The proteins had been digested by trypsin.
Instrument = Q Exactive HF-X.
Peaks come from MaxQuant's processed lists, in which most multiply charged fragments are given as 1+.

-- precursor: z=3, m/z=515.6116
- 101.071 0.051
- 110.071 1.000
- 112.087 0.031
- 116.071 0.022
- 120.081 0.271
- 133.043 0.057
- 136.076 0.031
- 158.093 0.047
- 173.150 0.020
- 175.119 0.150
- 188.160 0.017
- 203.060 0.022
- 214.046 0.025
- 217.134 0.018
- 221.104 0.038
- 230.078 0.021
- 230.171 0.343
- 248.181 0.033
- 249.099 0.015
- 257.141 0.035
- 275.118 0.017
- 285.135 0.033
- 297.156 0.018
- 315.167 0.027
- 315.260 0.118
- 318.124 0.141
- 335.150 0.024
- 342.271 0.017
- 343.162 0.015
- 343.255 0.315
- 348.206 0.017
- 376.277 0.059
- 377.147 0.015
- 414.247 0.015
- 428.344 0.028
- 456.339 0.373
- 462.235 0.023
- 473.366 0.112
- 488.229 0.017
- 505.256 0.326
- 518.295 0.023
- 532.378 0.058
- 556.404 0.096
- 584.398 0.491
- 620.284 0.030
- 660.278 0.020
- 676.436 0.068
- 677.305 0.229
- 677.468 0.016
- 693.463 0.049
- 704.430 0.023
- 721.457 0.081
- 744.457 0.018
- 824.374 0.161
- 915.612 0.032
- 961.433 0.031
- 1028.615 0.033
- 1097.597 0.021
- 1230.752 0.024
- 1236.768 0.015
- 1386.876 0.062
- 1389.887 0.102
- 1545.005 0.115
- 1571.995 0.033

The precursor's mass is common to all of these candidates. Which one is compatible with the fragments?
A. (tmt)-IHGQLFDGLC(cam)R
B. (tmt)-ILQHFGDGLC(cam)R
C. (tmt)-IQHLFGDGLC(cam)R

Option: B; peptide: (tmt)-ILQHFGDGLC(cam)R.

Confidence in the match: very strong, 99%
Interpreted peaks:
mz,ion
101.071,Q immonium
110.071,H immonium
112.087,R-17 immonium
120.081,F immonium
133.043,C(cam) immonium
158.093,y(1)-17
175.119,y(1)
230.078,internal GDG
230.171,tag ion
257.141,internal HF-28
285.135,internal HF
315.260,a(1)
318.124,y(2)-17
335.150,y(2)
343.162,internal GDGL
343.255,b(1)
377.147,internal FGDG
428.344,a(2)
456.339,b(2)
488.229,y(4)-17
505.256,y(4)
556.404,a(3)
584.398,b(3)
620.284,y(5)
660.278,y(6)-17
677.305,y(6)
693.463,a(4)
704.430,b(4)-17
721.457,b(4)
824.374,y(7)
961.433,y(8)
1097.597,b(8)